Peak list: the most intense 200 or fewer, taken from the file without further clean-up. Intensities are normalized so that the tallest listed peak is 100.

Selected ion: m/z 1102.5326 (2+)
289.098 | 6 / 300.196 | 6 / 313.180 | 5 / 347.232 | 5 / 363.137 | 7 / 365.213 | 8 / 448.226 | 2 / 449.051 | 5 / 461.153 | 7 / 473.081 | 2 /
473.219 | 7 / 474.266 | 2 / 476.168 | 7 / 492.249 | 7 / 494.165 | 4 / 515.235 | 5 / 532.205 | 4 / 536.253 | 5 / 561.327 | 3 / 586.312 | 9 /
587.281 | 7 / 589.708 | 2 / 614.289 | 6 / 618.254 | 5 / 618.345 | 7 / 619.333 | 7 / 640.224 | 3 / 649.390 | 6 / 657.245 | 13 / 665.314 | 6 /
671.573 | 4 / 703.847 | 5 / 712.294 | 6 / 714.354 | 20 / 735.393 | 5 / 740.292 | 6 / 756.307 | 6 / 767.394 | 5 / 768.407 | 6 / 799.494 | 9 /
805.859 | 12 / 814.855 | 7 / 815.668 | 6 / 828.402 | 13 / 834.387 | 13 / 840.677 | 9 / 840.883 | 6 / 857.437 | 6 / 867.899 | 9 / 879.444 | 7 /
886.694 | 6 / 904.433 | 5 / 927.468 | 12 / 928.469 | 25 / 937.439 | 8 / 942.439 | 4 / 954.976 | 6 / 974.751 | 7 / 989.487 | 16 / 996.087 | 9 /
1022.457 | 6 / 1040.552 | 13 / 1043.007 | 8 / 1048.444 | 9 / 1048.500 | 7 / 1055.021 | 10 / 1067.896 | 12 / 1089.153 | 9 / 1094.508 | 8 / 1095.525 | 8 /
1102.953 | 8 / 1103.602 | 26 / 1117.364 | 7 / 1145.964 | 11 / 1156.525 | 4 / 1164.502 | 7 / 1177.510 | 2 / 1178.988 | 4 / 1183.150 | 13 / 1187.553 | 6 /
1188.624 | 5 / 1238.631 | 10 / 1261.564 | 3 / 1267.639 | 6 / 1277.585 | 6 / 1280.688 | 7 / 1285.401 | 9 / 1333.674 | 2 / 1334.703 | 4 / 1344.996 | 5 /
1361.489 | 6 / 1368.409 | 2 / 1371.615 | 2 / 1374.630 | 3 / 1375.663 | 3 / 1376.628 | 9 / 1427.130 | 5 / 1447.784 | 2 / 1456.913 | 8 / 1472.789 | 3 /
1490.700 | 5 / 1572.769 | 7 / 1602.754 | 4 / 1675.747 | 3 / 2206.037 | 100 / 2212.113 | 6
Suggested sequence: C(cam)QLALQNVLNDSDDGDVSLK, probability 99%
Monoisotopic mass: 2203.0427 Da
Mass error: +3.6 ppm
Explained intensity: 15%
Measured neutral mass: 2203.051 Da
Order not fixed by the main ion series: C1-Q2, L3-A4, N10-D14, D16-V17, S18-K20
Annotation:
347.232	y3
561.327	y5
618.345	y6
1164.502	y11
1277.585	y12
1376.628	y13
1490.700	y14
289.098	b2
473.219	b4
586.312	b5
714.354	b6
828.402	b7
927.468	b8
1040.552	b9

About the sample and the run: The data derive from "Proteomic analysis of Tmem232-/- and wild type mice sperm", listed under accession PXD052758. The sample analysed here came from Mus musculus. The sample: material: sperm from caudal epididymis; time: 8 weeks old; multiplexed genotypes: Tmem232 knockout and wild type. Digest: trypsin. The experiment used timsTOF Pro as its mass spectrometer. Fragment peaks have been charge-reduced to 1+ wherever their charge could be determined.